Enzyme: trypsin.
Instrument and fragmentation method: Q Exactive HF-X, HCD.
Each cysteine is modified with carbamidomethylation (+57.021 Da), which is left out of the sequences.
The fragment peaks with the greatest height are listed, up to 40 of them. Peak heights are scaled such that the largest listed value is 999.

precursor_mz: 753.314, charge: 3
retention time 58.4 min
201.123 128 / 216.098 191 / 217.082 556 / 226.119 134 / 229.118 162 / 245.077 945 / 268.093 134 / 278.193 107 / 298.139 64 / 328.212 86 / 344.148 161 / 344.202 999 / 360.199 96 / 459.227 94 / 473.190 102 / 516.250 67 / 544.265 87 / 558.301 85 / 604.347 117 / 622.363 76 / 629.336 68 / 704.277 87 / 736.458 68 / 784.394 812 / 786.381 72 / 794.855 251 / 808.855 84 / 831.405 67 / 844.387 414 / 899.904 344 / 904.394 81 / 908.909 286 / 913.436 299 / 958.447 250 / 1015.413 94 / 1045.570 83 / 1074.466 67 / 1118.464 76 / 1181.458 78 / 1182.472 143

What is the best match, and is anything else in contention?
DEVEVS(ph)DDDEK(+4)EPEVDYR(+6), high, 99%

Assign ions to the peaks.
201.123  int(EV-CO)
217.082  a2
229.118  int(EV)
245.077  b2
344.148  b3
344.202  y2
459.227  y3
473.190  b4
558.301  y4
784.394  y6
794.855  y13-H3PO4²⁺
844.387  y14-H3PO4²⁺
908.909  y15-H3PO4²⁺
913.436  y7
958.447  y16-H3PO4²⁺
1045.570  y8

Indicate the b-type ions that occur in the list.
b2, b3 and b4.

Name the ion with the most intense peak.
For m/z 344.202, the assignment is y2: the last 2 residues (YR), charge 1+.

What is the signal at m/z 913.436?
It is y7 at m/z 913.436: the last 7 residues (EPEVDYR), charge 1+.